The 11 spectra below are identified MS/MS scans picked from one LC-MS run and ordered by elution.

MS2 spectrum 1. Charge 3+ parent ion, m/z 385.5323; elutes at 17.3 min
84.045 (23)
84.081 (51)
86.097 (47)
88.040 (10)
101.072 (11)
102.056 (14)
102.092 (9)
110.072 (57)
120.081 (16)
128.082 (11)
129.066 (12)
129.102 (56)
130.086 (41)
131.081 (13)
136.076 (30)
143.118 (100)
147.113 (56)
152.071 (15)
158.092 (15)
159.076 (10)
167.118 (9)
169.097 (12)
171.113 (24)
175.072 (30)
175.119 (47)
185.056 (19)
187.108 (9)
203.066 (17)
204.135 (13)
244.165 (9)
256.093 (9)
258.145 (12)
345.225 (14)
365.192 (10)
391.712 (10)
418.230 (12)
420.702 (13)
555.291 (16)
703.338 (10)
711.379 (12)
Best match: AVDSAGVHAAEK
ID confidence: almost certain, 99%
Share of listed intensity explained: 56%; Backbone bonds with an ion: 6 of 11; Neutral mass: 1153.575 Da
Fragment annotation: a2 at 143.118; immonium H at 110.072; y1-H2O at 129.102; y1 at 147.113; immonium K-NH3 at 84.081; y1-NH3 at 130.086; b2 at 171.113; immonium E-H2O at 84.045; y5 at 555.291; immonium E at 102.056; y4 at 418.230; y7 at 711.379; a3 at 258.145; y8(2+) at 391.712; int(AGVH) at 365.192; immonium D at 88.040

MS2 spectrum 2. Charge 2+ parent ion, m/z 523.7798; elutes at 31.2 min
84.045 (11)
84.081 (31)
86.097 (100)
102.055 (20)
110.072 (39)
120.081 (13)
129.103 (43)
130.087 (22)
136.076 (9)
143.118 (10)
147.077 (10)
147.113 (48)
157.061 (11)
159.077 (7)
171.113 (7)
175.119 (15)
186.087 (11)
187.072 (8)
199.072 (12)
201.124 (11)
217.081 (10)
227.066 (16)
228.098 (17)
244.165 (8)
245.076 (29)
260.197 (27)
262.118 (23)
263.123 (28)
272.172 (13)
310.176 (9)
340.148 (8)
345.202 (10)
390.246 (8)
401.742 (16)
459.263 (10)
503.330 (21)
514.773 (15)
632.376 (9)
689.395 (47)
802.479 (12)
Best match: EDLGEIRSK
ID confidence: almost certain, 99%
Share of listed intensity explained: 66%; Backbone bonds with an ion: 6 of 8; Neutral mass: 1045.545 Da
Fragment annotation: immonium L/I at 86.097; y1 at 147.113; y6 at 689.395; y1-H2O at 129.103; immonium K-NH3 at 84.081; b2 at 245.076; y1-NH3 at 130.087; y4 at 503.330; a1 at 102.055; b2-H2O at 227.066; y7(2+) at 401.742; p-H2O(2+) at 514.773; y7 at 802.479; immonium E-H2O at 84.045; y6(2+) at 345.202; int(LG-CO) at 143.118; a2 at 217.081; y5 at 632.376; b3-H2O at 340.148; int(GE) at 187.072; y3 at 390.246; int(LG) at 171.113; int(GE-CO) at 159.077

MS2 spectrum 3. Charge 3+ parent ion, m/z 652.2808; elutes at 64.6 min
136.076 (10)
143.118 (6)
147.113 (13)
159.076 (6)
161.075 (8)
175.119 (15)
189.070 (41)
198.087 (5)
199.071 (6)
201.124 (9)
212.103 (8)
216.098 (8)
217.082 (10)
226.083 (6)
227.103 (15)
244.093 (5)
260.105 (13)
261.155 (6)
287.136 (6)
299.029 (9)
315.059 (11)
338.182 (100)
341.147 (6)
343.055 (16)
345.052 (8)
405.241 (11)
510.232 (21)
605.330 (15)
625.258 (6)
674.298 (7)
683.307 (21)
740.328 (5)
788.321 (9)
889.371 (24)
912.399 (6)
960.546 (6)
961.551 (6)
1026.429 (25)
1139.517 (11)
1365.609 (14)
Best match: MGASENPELHTYDGDYR
ID confidence: almost certain, 99%
Share of listed intensity explained: 77%; Backbone bonds with an ion: 13 of 16; Neutral mass: 1953.821 Da
Fragment annotation: y2 at 338.182; b2 at 189.070; y8 at 1026.429; y7 at 889.371; y11(2+) at 683.307; y4 at 510.232; y1 at 175.119; int(PE) at 227.103; y11 at 1365.609; b3 at 260.105; y9 at 1139.517; immonium Y at 136.076; int(SE) at 217.082; y6 at 788.321; int(GAS) at 216.098; int(NP) at 212.103; a2 at 161.075; y11-H2O(2+) at 674.298; int(AS) at 159.076; y16(2+) at 912.399; int(ENP) at 341.147; int(SE-H2O) at 199.071; int(EN-H2O) at 226.083; y5 at 625.258; y12(2+) at 740.328; int(EN) at 244.093; int(GAS-H2O) at 198.087

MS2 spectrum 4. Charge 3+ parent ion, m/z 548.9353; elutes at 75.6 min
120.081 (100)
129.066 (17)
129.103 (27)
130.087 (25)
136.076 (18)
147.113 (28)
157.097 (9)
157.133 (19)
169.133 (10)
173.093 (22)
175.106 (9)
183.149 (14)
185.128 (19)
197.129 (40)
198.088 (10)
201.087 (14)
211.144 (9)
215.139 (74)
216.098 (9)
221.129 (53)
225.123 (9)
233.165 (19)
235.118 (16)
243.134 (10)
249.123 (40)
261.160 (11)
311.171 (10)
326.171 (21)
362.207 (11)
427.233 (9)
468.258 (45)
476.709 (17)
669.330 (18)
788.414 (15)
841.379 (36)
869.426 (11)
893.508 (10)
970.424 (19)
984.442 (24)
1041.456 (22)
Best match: EITFLAEGDSNPHSK
ID confidence: almost certain, 99%
Share of listed intensity explained: 75%; Backbone bonds with an ion: 7 of 14; Neutral mass: 1643.784 Da
Fragment annotation: immonium F at 120.081; a2 at 215.139; int(TF-CO) at 221.129; y4 at 468.258; int(TF) at 249.123; y8 at 841.379; y1 at 147.113; y1-H2O at 129.103; y1-NH3 at 130.087; int(AE-CO) at 173.093; y10 at 1041.456; b3-H2O at 326.171; int(FL-CO) at 233.165; y9 at 970.424; int(LA-CO) at 157.133; int(LA) at 185.128; y6 at 669.330; y9-H2O(2+) at 476.709; int(PH) at 235.118; int(AE) at 201.087; int(FL) at 261.160; int(ITF) at 362.207; b2 at 243.134; b2-H2O at 225.123

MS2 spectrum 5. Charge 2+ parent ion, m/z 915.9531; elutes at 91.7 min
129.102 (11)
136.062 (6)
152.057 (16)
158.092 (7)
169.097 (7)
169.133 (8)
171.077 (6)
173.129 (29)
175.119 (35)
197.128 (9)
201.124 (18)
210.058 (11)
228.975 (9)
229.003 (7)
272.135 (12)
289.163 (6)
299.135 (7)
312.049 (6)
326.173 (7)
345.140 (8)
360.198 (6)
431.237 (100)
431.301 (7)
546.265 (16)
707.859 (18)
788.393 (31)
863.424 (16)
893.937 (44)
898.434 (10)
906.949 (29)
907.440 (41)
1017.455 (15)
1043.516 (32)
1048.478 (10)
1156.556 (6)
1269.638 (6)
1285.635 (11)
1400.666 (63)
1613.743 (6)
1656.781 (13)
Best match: TVSEQLRNDLEDAANR
ID confidence: almost certain, 99%
Share of listed intensity explained: 70%; Backbone bonds with an ion: 9 of 15; Neutral mass: 1829.892 Da
Fragment annotation: y4 at 431.237; b12 at 1400.666; p-NH3(2+) at 907.440; y1 at 175.119; b9 at 1043.516; y7 at 788.393; a2 at 173.129; p-H2O(2+) at 906.949; y12(2+) at 707.859; b2 at 201.124; y5 at 546.265; y9 at 1017.455; b15 at 1656.781; y2-NH3 at 272.135; b11 at 1285.635; int(SEQ) at 345.140; y1-NH3 at 158.092; y14-NH3 at 1613.743; y3 at 360.198; y2 at 289.163

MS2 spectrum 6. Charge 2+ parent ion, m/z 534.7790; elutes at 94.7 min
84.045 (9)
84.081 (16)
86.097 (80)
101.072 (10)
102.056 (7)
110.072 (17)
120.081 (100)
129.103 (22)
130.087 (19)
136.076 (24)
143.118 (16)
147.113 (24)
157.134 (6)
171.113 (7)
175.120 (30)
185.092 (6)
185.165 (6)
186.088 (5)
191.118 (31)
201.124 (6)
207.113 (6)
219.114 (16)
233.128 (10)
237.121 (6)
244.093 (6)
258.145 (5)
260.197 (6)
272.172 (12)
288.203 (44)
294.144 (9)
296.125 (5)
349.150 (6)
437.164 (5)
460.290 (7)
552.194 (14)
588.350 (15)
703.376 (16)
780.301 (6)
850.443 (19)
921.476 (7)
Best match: FAFDQSVVR
ID confidence: almost certain, 99%
Share of listed intensity explained: 40%; Backbone bonds with an ion: 6 of 8; Neutral mass: 1067.543 Da
Fragment annotation: immonium F at 120.081; a2 at 191.118; y1 at 175.120; y7 at 850.443; y6 at 703.376; b2 at 219.114; y5 at 588.350; immonium Q at 101.072; immonium Q-NH3 at 84.045; y8 at 921.476; y4 at 460.290

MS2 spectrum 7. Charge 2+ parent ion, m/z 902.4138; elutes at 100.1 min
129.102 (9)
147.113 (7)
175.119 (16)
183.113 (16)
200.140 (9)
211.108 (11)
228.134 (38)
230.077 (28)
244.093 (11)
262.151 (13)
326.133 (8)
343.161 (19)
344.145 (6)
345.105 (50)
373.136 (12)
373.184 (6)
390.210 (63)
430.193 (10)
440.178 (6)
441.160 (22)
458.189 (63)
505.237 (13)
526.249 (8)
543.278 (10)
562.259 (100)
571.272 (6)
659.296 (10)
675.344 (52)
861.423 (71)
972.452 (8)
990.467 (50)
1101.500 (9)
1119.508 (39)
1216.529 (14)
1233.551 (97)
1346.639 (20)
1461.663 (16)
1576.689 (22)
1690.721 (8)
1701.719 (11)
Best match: INDDINEEWIGDQSR
ID confidence: almost certain, 99%
Share of listed intensity explained: 94%; Backbone bonds with an ion: 14 of 14; Neutral mass: 1802.813 Da
Fragment annotation: y5 at 562.259; y10 at 1233.551; y7 at 861.423; y3 at 390.210; b4 at 458.189; y6 at 675.344; int(NDD) at 345.105; y8 at 990.467; y9 at 1119.508; b2 at 228.134; int(ND) at 230.077; y13 at 1576.689; b4-NH3 at 441.160; y11 at 1346.639; b3 at 343.161; y12 at 1461.663; y1 at 175.119; y10-NH3 at 1216.529; y4 at 505.237; y2 at 262.151; int(NEE) at 373.136; b2-NH3 at 211.108; int(NE) at 244.093; a5 at 543.278; a4 at 430.193; a2 at 200.140; y9-H2O at 1101.500; y14 at 1690.721; y8-H2O at 972.452; b3-NH3 at 326.133; b4-H2O at 440.178; b5 at 571.272; int(DDI) at 344.145; y3-NH3 at 373.184

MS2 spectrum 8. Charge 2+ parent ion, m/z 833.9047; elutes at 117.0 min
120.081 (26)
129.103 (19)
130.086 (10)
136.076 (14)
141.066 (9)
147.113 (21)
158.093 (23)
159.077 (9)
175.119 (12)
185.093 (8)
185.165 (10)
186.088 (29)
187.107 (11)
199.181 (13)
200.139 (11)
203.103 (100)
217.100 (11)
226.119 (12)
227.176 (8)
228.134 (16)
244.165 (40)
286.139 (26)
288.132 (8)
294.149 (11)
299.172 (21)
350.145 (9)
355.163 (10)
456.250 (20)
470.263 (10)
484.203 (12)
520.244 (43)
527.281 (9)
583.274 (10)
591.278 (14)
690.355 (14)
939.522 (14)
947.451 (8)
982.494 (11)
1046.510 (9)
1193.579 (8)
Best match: FSASEVVDAAVAPEM(ox)K
ID confidence: highly likely, 90%
Share of listed intensity explained: 34%; Backbone bonds with an ion: 7 of 15; Neutral mass: 1665.795 Da
Fragment annotation: y4 at 520.244; immonium F at 120.081; int(VDA) at 286.139; y1 at 147.113; y1-H2O at 129.103; y6 at 690.355; y5 at 591.278; b2-H2O at 217.100; y2 at 294.149; y1-NH3 at 130.086; y5-CH4SO at 527.281; y10 at 1046.510; y9 at 947.451; b3-H2O at 288.132

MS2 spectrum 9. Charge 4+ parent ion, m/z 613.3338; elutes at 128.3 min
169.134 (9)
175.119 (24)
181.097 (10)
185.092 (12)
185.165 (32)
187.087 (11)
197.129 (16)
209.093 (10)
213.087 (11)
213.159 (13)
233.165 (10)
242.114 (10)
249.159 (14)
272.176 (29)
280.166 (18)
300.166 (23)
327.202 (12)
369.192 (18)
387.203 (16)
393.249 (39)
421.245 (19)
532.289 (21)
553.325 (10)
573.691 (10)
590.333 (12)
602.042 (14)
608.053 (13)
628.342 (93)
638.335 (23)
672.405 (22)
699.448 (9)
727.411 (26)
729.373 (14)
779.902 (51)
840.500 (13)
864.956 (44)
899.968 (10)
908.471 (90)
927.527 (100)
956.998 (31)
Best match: EPVIVPSGITYDREEIVQHLR
ID confidence: highly likely, 90%
Share of listed intensity explained: 36%; Backbone bonds with an ion: 9 of 20; Neutral mass: 2449.306 Da
Fragment annotation: y15(2+) at 908.471; y12(2+) at 779.902; y14(2+) at 864.956; y16(2+) at 956.998; y1 at 175.119; y16(3+) at 638.335; b4-H2O at 421.245; y11(2+) at 729.373; y9(2+) at 590.333; int(PSG) at 242.114; b2-H2O at 209.093; b16(2+) at 899.968; y4 at 553.325
Likely also present: LWSLVPQEVR, charge 2, m/z 613.85; its peaks: b3 at 387.203; y5 at 628.342; y6 at 727.411; y7 at 840.500; y8 at 927.527

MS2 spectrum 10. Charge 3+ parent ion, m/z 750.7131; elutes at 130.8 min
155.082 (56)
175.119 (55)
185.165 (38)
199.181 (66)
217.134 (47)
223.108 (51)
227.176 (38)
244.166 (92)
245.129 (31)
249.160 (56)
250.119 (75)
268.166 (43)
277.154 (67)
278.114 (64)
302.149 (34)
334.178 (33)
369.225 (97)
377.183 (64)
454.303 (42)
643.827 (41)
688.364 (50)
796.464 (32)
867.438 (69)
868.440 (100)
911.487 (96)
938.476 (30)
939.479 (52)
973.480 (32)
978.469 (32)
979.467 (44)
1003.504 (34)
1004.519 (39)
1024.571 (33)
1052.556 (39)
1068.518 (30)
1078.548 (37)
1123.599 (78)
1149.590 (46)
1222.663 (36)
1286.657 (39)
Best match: FPGLASDYIHANYLGTATNPK
ID confidence: highly likely, 90%
Share of listed intensity explained: 26%; Backbone bonds with an ion: 7 of 20; Neutral mass: 2249.117 Da
Fragment annotation: y2 at 244.166; y7 at 688.364; a2 at 217.134; y11 at 1149.590; int(PGL) at 268.166; y12(2+) at 643.827; y12 at 1286.657; y10 at 1078.548; y19(2+) at 1003.504; b3 at 302.149; int(YLG) at 334.178; b2 at 245.129

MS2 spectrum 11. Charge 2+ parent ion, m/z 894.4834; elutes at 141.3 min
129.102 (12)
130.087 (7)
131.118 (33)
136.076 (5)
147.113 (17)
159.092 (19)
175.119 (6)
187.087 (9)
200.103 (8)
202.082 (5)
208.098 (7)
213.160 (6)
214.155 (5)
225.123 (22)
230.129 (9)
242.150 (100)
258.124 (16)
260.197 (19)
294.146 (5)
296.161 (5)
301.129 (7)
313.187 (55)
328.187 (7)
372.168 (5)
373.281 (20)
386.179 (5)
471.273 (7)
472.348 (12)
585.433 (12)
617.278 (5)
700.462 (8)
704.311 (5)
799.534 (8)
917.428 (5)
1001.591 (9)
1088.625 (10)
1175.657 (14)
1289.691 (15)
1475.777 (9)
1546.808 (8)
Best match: LQAWNSSSDVDLVILK
ID confidence: almost certain, 99%
Share of listed intensity explained: 83%; Backbone bonds with an ion: 13 of 15; Neutral mass: 1786.952 Da
Fragment annotation: b2 at 242.150; b3 at 313.187; b2-NH3 at 225.123; y3 at 373.281; immonium W at 159.092; y2 at 260.197; y1 at 147.113; int(AW) at 258.124; y12 at 1289.691; y11 at 1175.657; y4 at 472.348; y1-H2O at 129.102; y5 at 585.433; y10 at 1088.625; int(AW-CO) at 230.129; y9 at 1001.591; y13 at 1475.777; y14 at 1546.808; int(QA) at 200.103; y6 at 700.462; y7 at 799.534; int(WN) at 301.129; int(VDL) at 328.187; y1-NH3 at 130.087; int(LV) at 213.160; int(NS) at 202.082; int(AWN) at 372.168; a2 at 214.155; b3-NH3 at 296.161

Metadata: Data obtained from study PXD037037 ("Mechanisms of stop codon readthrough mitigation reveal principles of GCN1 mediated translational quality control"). Organisms in this study: Caenorhabditis elegans and Homo sapiens. The protein sample was treated with trypsin for digestion. MS2 spectra: HCD, acquired on Q Exactive HF.